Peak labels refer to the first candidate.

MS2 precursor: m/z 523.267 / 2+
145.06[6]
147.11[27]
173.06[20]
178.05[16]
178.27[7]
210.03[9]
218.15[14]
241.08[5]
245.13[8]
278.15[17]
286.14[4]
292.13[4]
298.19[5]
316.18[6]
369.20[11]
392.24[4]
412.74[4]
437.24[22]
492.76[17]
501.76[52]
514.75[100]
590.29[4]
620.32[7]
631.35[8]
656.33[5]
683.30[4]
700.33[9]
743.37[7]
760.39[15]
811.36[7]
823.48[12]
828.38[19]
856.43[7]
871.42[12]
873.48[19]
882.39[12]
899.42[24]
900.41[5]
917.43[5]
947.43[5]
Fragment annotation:
147.11,y1
218.15,y2
631.35,y5
316.18,y5++
760.39,y6
873.48,y7
437.24,y7++
173.06,b1
286.14,b2
700.33,b5
828.38,b6
899.42,b7
743.37,y6-NH3
683.30,b5-NH3
811.36,b6-NH3
882.39,b7-NH3
145.06,a1
871.42,a7
514.75,prec-NH3++
Candidate peptides:
#1 (+43.01)-ELEREQAK | good
Modified residues: carbamylation on the N-terminus | Elemental formula: C42H72N14O17 | Calculated monoisotopic mass: 1044.5200 Da | Explained intensity: 61% | Bond coverage: 6 of 7 | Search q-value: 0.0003 | Protein match: Protein ENL (MLLT1, Q03111) | Location: 217-224 | Neutral mass: 1044.519 Da | Order taken from the database: R4-E5

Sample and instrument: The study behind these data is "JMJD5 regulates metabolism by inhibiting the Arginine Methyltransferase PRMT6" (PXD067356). Organisms in this study: Homo sapiens and Mus musculus. Sample details: genotype: JMJD5 catalytically dead mutant. The proteins were cleaved with trypsin. MS/MS on Orbitrap Fusion Lumos, fragmentation by HCD.